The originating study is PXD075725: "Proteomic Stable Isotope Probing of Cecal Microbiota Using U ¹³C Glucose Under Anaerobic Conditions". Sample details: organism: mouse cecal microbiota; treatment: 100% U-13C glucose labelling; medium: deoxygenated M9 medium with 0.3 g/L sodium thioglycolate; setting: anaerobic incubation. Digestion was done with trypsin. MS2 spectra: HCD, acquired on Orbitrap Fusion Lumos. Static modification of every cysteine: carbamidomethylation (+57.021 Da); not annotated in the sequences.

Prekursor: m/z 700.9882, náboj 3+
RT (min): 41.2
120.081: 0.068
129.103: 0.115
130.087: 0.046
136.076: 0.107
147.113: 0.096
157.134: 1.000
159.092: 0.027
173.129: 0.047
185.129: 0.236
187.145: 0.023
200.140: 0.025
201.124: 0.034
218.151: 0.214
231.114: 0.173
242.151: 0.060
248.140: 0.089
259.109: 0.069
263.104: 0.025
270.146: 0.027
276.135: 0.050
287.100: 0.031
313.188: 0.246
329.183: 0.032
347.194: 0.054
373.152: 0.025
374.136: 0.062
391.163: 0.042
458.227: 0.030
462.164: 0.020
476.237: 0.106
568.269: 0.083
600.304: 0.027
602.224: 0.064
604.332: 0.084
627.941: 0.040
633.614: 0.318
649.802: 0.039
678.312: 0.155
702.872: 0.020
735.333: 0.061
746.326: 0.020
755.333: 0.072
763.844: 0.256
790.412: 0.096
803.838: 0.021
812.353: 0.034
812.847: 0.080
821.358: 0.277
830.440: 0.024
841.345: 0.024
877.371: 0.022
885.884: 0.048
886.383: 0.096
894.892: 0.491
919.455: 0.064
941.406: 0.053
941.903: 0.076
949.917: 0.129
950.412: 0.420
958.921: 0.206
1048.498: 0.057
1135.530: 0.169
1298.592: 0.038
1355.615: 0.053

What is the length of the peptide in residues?
Number of residues: 18.

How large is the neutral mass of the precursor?
It comes to 2099.943 Da, via (m/z − 1.00728) × 3.

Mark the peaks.
y1+ +K (147.113), y2+ +A (218.151), y3+ +E (347.194), y4+ +E (476.237), y5+ +K (604.332), y6+ +W (790.412), y7+ +E (919.455), y8+ +E (1048.498), y9+ +S (1135.530), y9++ (568.269), y10+ +Y (1298.592), y10++ (649.802), y11+ +G (1355.615), y11++ (678.312), y12++ +N (735.333), y13++ +G (763.844), y14++ +D (821.358), y15++ +F (894.892), y16++ +Q (958.921), b2+ +AI (185.129), b3+ +Q (313.188), y1-H2O+ (129.103), y1-NH3+ (130.087), y2-H2O+ (200.140), y2-NH3+ (201.124), y3-H2O+ (329.183), y4-H2O+ (458.227), y13-NH3++ (755.333), y14-H2O++ (812.353), y14-NH3++ (812.847), y15-H2O++ (885.884), y15-NH3++ (886.383), y16-H2O++ (949.917), y16-NH3++ (950.412), a2+ (157.134), internal IQ (242.151), internal QF-CO (248.140), internal FD (263.104), internal QF (276.135), internal DGN (287.100), internal QFD (391.163), Imm-F (120.081), Imm-Y (136.076), Imm-W (159.092)

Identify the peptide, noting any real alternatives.
AIQFDGNGYSEEWKEEAK, confident

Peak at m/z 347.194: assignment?
It is y3+ at m/z 347.194: the last 3 residues (EAK), charge 1+.

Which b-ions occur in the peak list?
b2 and b3.

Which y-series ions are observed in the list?
y1, y2, y3, y4, y5, y6, y7, y8, y9, y10, y11, y12, y13, y14, y15 and y16.